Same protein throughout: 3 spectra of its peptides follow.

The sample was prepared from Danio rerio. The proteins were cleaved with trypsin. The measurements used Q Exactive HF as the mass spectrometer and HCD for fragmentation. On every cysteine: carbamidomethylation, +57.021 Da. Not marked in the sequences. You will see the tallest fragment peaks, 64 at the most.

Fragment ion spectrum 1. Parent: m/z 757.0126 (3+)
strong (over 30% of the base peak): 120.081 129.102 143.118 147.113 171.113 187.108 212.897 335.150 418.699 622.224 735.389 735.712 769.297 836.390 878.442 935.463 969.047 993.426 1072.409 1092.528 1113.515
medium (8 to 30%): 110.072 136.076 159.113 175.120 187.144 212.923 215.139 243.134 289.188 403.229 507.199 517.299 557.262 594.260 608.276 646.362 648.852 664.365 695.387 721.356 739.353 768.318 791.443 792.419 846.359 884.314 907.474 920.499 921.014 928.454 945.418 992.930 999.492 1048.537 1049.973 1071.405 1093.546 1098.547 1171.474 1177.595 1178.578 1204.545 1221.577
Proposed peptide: GILGYTEHQVVSTDFN[Deamidated]GDCR
Estimated probability: 99%
Fragment ions:
a2	143.118
immonium F	120.081
y2	335.150
y6	769.297
y9	1072.409
b2	171.113
y5	622.224
y17++	993.426
y4	507.199
y10	1171.474
immonium Y	136.076
b9	999.492
immonium H	110.072
b10	1098.547
y18++	1049.973
y7	884.314
y1	175.120
y13++	768.318

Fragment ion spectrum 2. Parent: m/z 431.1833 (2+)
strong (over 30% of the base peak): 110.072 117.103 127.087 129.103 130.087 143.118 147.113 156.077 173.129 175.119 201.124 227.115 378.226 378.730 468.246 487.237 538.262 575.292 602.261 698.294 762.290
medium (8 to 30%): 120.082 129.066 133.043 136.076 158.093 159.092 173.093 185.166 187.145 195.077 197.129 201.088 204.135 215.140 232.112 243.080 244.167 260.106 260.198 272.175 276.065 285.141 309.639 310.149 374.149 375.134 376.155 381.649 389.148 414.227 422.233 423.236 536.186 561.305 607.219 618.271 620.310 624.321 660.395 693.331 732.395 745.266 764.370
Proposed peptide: VCDLM[Oxidation]AH
Estimated probability: 99%
Fragment ions:
y1	156.077
y6	762.290
y5	602.261
y6-CH4SO	698.294
y5-CH4SO	538.262
immonium H	110.072
y2	227.115
y4	487.237
y3	374.149
y6++	381.649
immonium C(cam)	133.043
b2	260.106
y4-CH4SO	423.236
a2	232.112
int. DLM[Oxidation]	376.155
y3-CH4SO	310.149
int. CDL	389.148
int. CDLM[Oxidation]	536.186
b3	375.134

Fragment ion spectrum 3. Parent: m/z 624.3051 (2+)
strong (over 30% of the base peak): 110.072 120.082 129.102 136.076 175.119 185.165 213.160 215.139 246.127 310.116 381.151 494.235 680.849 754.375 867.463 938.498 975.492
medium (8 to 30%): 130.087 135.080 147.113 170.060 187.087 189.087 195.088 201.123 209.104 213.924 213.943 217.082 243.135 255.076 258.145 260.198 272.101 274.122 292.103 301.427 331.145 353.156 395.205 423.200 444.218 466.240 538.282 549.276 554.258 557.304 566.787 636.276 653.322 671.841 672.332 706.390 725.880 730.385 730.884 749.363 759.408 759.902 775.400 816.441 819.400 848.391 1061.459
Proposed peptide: DGHAITVYSER
Estimated probability: 99%
Fragment ions:
y6	754.375
y8	938.498
y7	867.463
b3	310.116
immonium H	110.072
y1	175.119
b4	381.151
b5	494.235
immonium Y	136.076
y4	554.258
y9++	538.282
y5	653.322
y10++	566.787
a5	466.240
a4	353.156
b3-H2O	292.103

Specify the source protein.
Glyceraldehyde-3-phosphate dehydrogenase (gapdh, Q5XJ10).

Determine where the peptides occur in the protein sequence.
DGHAITVYSER (68-78), GILGYTEHQVVSTDFNGDCR (270-289), VCDLMAH (322-328).

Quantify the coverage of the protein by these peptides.
38 of 333 residues (11%).